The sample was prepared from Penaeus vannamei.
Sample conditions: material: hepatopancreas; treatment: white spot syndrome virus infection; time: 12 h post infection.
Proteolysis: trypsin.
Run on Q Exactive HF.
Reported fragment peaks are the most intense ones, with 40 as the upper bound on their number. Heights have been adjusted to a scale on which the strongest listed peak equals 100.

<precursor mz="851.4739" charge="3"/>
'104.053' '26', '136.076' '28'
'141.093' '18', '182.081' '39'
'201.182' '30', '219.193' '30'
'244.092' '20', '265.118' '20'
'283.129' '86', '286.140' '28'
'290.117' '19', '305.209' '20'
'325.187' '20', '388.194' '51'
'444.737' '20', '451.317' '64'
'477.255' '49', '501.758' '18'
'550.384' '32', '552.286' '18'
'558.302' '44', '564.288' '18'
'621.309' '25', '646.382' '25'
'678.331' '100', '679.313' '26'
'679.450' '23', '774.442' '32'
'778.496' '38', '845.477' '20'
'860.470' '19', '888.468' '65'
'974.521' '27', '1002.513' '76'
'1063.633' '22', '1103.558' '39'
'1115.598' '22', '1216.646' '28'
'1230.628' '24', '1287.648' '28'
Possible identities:
#1 [iTRAQ8plex]-QNVQAEELC[Carbamidomethyl]IGDIVEVK[iTRAQ8plex] | 90%
Formula: C96[13C]14H186N28[15N]2O36S; Calculated mass: 2551.3777 Da; Share of listed intensity explained: 27%; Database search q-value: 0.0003; Order not shown by the fragments: Q1-V3, C9-I10, G11-I13, V14-E15
Explained peaks: 451.32 y1, 550.38 y2, 778.50 y4, 1063.63 y7, 646.38 b3, 774.44 b4, 845.48 b5, 974.52 b6, 1103.56 b7, 1216.65 b8, 286.14 internal IGD